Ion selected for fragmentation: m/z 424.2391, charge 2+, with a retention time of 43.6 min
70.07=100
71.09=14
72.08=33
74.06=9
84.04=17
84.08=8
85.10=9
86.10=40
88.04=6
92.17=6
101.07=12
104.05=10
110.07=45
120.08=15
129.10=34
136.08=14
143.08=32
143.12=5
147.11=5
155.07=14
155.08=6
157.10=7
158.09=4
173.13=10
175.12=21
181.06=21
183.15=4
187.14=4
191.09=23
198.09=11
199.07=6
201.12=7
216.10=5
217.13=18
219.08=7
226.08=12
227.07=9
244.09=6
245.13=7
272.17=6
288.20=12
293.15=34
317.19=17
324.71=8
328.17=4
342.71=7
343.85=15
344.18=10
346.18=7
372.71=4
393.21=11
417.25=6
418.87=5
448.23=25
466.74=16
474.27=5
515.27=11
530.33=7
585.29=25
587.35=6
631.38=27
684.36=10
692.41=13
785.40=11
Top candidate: QSTLELR isolated at M+1
Estimated probability: 85%
Modified residues: none | Chemical formula: C35H63N11O13 | Monoisotopic mass: 845.4607 Da | Bond coverage: 5 of 6
Fragment assignments: 175.12 (y1); 288.20 (y2); 417.25 (y3); 530.33 (y4); 631.38 (y5); 216.10 (b2); 158.09 (y1-17); 198.09 (b2-18); 199.07 (b2-17); 101.07 (a1); 74.06 (imm T); 84.04 (imm E-18); 86.10 (imm L/I)

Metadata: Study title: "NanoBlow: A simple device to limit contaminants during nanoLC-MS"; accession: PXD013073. The material is from Mus musculus. Sample conditions: material: brain tryptic digest; dose: 100 ng peptide injected. Digest: trypsin. These are HCD spectra acquired on Q Exactive.